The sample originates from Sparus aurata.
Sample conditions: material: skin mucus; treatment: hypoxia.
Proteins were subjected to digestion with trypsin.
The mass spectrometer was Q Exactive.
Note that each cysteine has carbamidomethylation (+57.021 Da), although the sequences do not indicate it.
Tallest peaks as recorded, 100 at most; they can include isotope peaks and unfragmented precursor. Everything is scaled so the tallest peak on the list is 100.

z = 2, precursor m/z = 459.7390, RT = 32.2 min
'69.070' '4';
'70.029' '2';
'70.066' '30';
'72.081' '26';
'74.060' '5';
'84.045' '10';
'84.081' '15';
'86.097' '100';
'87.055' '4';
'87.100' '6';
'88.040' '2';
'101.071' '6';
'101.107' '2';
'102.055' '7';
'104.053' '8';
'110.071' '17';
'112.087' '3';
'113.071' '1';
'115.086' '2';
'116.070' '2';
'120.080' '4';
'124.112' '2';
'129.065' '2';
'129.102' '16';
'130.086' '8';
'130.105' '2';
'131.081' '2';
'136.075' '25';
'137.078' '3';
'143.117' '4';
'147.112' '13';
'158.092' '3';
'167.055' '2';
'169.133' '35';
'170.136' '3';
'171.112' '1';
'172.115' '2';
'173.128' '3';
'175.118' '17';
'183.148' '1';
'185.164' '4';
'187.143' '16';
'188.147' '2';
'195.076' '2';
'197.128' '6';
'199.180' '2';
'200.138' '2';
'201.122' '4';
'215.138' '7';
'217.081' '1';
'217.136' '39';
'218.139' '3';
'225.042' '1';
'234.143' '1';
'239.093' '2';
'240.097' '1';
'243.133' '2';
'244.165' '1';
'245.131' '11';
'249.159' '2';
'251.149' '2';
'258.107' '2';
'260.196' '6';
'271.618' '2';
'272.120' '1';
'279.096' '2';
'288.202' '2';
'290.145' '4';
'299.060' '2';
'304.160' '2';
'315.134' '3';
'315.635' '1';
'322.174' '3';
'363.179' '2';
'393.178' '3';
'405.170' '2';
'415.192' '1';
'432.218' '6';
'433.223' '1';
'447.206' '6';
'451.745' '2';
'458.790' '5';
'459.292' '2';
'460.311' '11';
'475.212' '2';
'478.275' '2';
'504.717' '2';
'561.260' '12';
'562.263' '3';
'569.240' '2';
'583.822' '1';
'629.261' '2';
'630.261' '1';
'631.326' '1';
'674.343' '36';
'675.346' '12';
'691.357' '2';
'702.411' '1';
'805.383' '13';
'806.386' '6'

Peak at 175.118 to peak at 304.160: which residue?
gap=129.042; residue=glutamate (E); residue mass=129.043

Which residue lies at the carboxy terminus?
Residue: arginine (R).

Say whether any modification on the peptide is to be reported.
No.

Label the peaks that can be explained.
175.118	y1+ +R
304.160	y2+ +E
432.218	y3+ +Q
561.260	y4+ +E
674.343	y5+ +L
805.383	y6+ +M
245.131	b2+ +IM
158.092	y1-NH3+
415.192	y3-NH3+
217.136	a2+
84.045	immonium E-H2O
86.097	immonium L/I
101.071	immonium Q
102.055	immonium E
104.053	immonium M
112.087	immonium R-NH3
87.100	immonium L/I isotope
218.139	a2+ isotope
433.223	y3+ isotope
562.263	y4+ isotope
675.346	y5+ isotope
806.386	y6+ isotope

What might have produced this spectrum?
IMLEQER
ID confidence: almost certain

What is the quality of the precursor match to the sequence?
The theoretical m/z is 459.7393, which gives an error of -0.7 ppm.